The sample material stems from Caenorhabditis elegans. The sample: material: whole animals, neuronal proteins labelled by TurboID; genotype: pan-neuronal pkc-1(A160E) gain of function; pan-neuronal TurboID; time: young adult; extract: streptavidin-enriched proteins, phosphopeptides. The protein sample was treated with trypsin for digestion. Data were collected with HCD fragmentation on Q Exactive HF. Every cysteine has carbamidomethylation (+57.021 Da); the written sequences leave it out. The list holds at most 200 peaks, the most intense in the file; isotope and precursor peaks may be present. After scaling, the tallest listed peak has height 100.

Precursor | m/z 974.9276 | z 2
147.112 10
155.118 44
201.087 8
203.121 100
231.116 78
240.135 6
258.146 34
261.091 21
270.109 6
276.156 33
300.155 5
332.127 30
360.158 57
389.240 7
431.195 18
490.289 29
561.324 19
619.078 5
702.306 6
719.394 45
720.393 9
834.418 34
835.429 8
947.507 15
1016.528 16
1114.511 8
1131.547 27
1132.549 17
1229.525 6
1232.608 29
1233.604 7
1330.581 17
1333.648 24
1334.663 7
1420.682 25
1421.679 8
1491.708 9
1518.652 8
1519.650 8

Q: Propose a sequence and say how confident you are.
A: VMEASTTDS(ph)LDGTATIEK (99%)

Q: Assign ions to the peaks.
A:
147.112: y1+
201.087: internal-EA
203.121: a2+
231.116: b2+
258.146: y2-H2O+
261.091: internal-ME
276.156: y2+
332.127: internal-MEA
360.158: b3+
389.240: y3+
431.195: b4+
490.289: y4+
561.324: y5+
702.306: b7-H2O+
719.394: y7+
720.393: y7+ 13C
834.418: y8+
835.429: y8+ 13C
947.507: y9+
1016.528: y10-H3PO4+
1114.511: y10+
1131.547: y11-H3PO4+
1132.549: y11-H3PO4+ 13C
1229.525: y11+
1232.608: y12-H3PO4+
1233.604: y12-H3PO4+ 13C
1330.581: y12+
1333.648: y13-H3PO4+
1334.663: y13-H3PO4+ 13C
1420.682: y14-H3PO4+
1421.679: y14-H3PO4+ 13C
1491.708: y15-H3PO4+
1518.652: y14+
1519.650: y14+ 13C

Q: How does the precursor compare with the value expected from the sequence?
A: Taking 974.9265 as the calculated m/z, the error equals +1.1 ppm.

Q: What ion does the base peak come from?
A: m/z 203.121 corresponds to a2+, i.e. the first 2 residues (VM), charge 1+, minus CO.

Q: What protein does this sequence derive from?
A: AO13 ankyrin (unc-44, Q17343), residues 6846 to 6863.

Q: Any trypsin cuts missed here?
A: Missed cleavages: none.